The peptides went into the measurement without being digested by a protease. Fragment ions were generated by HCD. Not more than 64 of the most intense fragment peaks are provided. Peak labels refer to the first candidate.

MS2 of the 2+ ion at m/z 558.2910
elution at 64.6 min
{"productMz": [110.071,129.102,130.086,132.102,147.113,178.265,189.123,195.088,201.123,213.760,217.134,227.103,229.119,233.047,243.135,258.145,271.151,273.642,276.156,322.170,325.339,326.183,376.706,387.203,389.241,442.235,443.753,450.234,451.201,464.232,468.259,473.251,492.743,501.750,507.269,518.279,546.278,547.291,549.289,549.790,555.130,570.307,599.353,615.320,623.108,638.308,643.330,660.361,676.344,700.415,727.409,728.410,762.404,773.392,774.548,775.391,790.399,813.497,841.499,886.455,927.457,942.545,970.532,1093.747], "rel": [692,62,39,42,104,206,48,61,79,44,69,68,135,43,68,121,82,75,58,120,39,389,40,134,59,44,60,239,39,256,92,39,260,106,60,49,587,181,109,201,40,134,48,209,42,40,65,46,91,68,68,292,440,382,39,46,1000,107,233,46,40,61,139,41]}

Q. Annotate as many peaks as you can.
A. 132.102: y1+, 189.123: y2+, 326.183: y3+, 473.251: y4+, 570.307: y5+, 271.151: b2+, 546.278: b4+, 273.642: b4++, 643.330: b5+, 322.170: b5++, 790.399: b6+, 927.457: b7+, 464.232: b7++, 492.743: b8++, 518.279: a4+, 762.404: a6+, 549.289: precursor-H2O++, 195.088: int HG, 110.071: imm H

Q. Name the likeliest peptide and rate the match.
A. NRFQPFHGL (firm)